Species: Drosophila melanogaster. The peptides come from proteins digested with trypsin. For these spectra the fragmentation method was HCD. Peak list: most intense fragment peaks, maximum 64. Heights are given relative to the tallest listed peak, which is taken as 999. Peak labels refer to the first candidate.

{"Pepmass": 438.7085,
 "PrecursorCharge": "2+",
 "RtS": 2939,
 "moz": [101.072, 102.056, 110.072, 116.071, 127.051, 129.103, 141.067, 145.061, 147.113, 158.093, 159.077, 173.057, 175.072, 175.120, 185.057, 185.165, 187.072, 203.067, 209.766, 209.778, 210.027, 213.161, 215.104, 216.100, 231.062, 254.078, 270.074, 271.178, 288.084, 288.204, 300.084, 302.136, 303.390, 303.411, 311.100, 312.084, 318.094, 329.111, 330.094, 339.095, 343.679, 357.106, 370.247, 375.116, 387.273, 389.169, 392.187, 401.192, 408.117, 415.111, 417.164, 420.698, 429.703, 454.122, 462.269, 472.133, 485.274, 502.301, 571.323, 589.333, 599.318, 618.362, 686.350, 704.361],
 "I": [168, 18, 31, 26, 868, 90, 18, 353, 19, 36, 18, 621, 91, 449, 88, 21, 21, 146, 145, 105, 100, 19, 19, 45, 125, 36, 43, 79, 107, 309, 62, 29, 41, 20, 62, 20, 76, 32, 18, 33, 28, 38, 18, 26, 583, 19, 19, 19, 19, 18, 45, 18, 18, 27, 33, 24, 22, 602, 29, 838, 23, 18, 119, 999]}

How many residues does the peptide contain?
The peptide has 8 residues.

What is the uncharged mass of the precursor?
Subtract 1.00728 from the m/z and multiply the result by 2: 875.402 Da.

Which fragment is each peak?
[(175.120, "y1"), (288.204, "y2"), (387.273, "y3"), (502.301, "y4"), (589.333, "y5"), (704.361, "y6"), (173.057, "b2"), (288.084, "b3"), (375.116, "b4"), (158.093, "y1-NH3"), (271.178, "y2-NH3"), (370.247, "y3-NH3"), (485.274, "y4-NH3"), (571.323, "y5-H2O"), (686.350, "y6-H2O"), (343.679, "y6-H2O^2+"), (401.192, "y7-H2O^2+"), (270.074, "b3-H2O"), (357.106, "b4-H2O"), (472.133, "b5-H2O"), (145.061, "a2"), (429.703, "prec-H2O^2+"), (175.072, "DS-CO internal"), (185.057, "DS-H2O internal"), (185.165, "VI-CO internal"), (203.067, "DS internal"), (213.161, "VI internal"), (215.104, "DV internal"), (231.062, "DD internal"), (300.084, "DDS-H2O internal"), (302.136, "SDV internal"), (318.094, "DDS internal"), (417.164, "DSDV internal")]

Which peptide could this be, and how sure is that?
GDDSDVIR, 99%

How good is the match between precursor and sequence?
Expected m/z 438.7065; deviation +4.5 ppm.

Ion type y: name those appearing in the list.
y1, y2, y3, y4, y5 and y6.

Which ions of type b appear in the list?
b2, b3 and b4.